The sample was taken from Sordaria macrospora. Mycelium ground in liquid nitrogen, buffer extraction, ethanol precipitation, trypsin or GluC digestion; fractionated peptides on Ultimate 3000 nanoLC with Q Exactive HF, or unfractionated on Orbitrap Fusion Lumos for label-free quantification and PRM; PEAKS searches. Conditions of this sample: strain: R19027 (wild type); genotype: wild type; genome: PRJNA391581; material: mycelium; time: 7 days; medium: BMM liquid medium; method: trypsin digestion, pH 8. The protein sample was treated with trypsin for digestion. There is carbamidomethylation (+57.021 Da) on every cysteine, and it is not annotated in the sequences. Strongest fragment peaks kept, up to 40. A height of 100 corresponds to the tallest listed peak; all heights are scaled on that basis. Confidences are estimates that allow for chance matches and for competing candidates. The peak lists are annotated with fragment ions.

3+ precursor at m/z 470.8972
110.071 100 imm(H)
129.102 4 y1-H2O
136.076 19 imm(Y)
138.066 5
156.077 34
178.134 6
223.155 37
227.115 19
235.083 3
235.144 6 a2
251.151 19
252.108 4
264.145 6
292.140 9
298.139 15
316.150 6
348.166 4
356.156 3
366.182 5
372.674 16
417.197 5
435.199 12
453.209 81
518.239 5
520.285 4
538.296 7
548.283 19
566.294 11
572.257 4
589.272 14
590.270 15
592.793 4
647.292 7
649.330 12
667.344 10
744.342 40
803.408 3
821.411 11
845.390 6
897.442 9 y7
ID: YVNHPAVWCHK
Reliability: 0.60
Measured neutral mass: 1409.670 Da